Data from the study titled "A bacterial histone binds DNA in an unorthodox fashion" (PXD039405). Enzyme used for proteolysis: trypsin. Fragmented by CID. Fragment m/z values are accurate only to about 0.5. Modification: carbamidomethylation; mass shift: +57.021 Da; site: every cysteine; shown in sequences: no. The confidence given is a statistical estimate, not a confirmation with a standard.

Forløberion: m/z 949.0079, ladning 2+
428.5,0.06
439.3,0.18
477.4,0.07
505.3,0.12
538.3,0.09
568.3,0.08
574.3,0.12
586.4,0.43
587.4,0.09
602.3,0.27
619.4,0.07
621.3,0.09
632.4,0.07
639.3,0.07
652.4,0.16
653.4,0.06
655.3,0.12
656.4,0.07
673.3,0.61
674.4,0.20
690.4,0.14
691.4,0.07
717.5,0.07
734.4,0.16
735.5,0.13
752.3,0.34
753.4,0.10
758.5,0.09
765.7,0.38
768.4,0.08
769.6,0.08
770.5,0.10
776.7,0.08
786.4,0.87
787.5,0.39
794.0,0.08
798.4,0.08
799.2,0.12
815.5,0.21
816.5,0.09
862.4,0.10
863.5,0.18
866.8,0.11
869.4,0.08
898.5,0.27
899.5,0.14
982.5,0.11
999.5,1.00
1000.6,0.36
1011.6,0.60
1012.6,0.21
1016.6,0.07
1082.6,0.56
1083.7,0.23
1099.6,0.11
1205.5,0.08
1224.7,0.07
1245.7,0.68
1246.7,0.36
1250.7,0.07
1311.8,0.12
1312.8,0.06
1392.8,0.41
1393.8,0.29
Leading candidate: VNPGHFYALPQSPQTLK
Posterior probability: 0.90
Next best: -
Elemental formula: C88H133N23O24; Calculated monoisotopic mass: 1895.9894 Da; Error: +6.3 ppm; Explained intensity: 64%; Cleavages seen: 9 of 16; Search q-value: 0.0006; Protein: Aspartate--tRNA(Asp/Asn) ligase (aspS, Q6MI59)
Explained peaks: 586.4 = y(5) | 673.3 = y(6) | 898.5 = y(8) | 1011.6 = y(9) | 1082.6 = y(10) | 1245.7 = y(11) | 1392.8 = y(12) | 765.7 = y(13)(2+) | 794.0 = y(14)(2+) | 505.3 = b(5) | 652.4 = b(6) | 815.5 = b(7) | 999.5 = b(9) | 1224.7 = b(11) | 1311.8 = b(12) | 568.3 = y(5)-H2O | 655.3 = y(6)-H2O | 798.4 = b(7)-NH3 | 869.4 = b(8)-NH3 | 982.5 = b(9)-NH3 | 477.4 = a(5) | 587.4 = y(5) 13C | 653.4 = b(6) 13C | 674.4 = y(6) 13C | 816.5 = b(7) 13C | 899.5 = y(8) 13C | 1000.6 = b(9) 13C | 1012.6 = y(9) 13C | 1083.7 = y(10) 13C | 1246.7 = y(11) 13C | 1312.8 = b(12) 13C | 1393.8 = y(12) 13C